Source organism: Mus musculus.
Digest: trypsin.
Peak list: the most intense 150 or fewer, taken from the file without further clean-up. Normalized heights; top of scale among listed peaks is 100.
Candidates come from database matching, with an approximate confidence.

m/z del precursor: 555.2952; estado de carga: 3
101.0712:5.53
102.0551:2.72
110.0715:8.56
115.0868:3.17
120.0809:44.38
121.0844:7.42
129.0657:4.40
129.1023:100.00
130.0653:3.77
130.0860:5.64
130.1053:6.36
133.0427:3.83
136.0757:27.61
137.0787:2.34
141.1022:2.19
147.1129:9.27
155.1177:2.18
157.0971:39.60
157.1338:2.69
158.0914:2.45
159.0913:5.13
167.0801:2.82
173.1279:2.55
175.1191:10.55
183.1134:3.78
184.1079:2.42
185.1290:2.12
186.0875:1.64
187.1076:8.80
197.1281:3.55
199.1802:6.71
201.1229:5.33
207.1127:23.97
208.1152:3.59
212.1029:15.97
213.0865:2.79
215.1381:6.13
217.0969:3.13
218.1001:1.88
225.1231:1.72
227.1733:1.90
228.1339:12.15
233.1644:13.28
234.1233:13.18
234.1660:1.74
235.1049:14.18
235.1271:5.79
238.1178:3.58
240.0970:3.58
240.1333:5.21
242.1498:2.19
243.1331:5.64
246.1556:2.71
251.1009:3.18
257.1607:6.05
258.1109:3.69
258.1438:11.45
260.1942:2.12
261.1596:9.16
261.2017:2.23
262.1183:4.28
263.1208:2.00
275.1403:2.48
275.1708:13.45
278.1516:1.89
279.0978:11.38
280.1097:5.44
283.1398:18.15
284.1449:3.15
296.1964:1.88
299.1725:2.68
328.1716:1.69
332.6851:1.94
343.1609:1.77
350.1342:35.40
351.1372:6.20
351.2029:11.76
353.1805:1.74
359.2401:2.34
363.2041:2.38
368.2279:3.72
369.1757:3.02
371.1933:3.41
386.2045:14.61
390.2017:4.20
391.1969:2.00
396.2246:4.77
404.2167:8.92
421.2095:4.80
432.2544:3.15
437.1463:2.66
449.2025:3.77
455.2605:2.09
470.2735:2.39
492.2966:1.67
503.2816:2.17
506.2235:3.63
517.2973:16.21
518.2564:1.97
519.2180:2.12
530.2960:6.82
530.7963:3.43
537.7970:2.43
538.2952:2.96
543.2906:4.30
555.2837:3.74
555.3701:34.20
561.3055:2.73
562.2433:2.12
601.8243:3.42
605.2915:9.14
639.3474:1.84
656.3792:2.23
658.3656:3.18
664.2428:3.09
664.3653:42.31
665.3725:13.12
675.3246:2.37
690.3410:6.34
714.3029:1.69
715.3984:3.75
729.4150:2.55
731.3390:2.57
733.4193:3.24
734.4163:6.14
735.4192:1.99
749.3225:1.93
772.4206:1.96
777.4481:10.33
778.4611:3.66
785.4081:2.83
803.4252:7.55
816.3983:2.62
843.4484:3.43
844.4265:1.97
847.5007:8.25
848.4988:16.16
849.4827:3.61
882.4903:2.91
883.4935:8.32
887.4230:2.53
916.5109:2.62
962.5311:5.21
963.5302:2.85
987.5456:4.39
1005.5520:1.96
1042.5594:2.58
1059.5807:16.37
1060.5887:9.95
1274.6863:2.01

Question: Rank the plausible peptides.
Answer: GVAYDVPNAIFLEQK (prob. 99%)

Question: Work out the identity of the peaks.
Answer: 147.1129 is y1; 275.1708 is y2; 404.2167 is y3; 517.2973 is y4; 664.3653 is y5; 332.6851 is y5(2+); 777.4481 is y6; 962.5311 is y8; 1059.5807 is y9; 530.2960 is y9(2+); 157.0971 is b2; 228.1339 is b3; 391.1969 is b4; 506.2235 is b5; 605.2915 is b6; 887.4230 is b9; 130.0860 is y1-17; 257.1607 is y2-18; 258.1438 is y2-17; 386.2045 is y3-18; 1042.5594 is y9-17; 129.1023 is a2; 363.2041 is a4; 157.1338 is internal AI-28; 158.0914 is internal NA-28; 184.1079 is internal PN-28; 185.1290 is internal AI; 186.0875 is internal NA; 197.1281 is internal VP; 212.1029 is internal PN; 215.1381 is internal LE-28; 225.1231 is internal LE-18; 233.1644 is internal IF-28; 243.1331 is internal LE; 251.1009 is internal YD-28; 261.1596 is internal IF; 279.0978 is internal YD; 283.1398 is internal PNA; 299.1725 is internal NAI; 350.1342 is internal AYD; 353.1805 is internal LEQ-18; 371.1933 is internal LEQ; 390.2017 is internal FLE; 396.2246 is internal PNAI; 449.2025 is internal VAYD; 518.2564 is internal FLEQ; 543.2906 is internal PNAIF; 656.3792 is internal PNAIFL; 101.0712 is immonium Q; 102.0551 is immonium E; 120.0809 is immonium F; 136.0757 is immonium Y; 121.0844 is immonium F isotope; 130.1053 is a2 isotope; 137.0787 is immonium Y isotope; 234.1660 is internal IF-28 isotope; 284.1449 is internal PNA isotope; 351.1372 is internal AYD isotope; 530.7963 is y9(2+) isotope; 665.3725 is y5 isotope; 963.5302 is y8 isotope; 1060.5887 is y9 isotope